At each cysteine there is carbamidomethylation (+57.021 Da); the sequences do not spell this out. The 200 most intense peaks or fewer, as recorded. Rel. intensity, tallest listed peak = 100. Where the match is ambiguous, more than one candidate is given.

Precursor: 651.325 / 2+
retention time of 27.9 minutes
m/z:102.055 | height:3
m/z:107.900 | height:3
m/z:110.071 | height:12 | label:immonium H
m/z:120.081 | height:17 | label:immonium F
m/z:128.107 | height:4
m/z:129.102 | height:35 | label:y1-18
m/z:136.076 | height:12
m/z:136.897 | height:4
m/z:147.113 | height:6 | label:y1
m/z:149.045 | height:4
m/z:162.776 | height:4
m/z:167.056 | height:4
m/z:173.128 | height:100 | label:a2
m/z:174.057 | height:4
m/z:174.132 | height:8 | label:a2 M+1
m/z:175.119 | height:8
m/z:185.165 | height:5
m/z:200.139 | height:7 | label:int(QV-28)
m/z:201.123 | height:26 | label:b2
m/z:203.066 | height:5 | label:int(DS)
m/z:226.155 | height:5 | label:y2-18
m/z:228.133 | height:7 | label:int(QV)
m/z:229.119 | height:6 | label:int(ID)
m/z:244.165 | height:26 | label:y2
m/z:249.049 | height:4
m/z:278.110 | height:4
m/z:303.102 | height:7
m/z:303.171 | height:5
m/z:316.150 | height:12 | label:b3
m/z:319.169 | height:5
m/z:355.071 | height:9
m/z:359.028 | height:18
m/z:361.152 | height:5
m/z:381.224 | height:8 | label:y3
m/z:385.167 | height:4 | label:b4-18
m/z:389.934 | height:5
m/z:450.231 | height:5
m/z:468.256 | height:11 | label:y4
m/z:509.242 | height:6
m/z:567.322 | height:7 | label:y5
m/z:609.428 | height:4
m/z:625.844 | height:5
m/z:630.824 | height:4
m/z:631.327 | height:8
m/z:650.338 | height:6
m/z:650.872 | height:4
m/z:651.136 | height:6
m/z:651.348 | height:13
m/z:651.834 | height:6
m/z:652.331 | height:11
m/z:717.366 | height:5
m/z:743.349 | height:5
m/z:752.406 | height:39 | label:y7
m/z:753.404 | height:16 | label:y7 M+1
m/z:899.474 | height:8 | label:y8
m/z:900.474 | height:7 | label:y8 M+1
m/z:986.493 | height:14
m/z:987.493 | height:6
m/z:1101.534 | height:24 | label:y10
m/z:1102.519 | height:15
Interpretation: SIDSFGQVSHPK
Chance of being right: 0.99
Close rivals: none
PTMs: none
Monoisotopic mass: 1300.6412 Da
Cleavages seen: 9 of 11
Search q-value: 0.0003
Source protein: Spermatogenesis-associated serine-rich protein 2 (SPATS2, Q86XZ4)
Observed mass: 1300.635 Da

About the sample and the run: The biological source of the sample is Homo sapiens. Proteins were cut into peptides with trypsin. Instrument and fragmentation method: Orbitrap Exploris 240, HCD.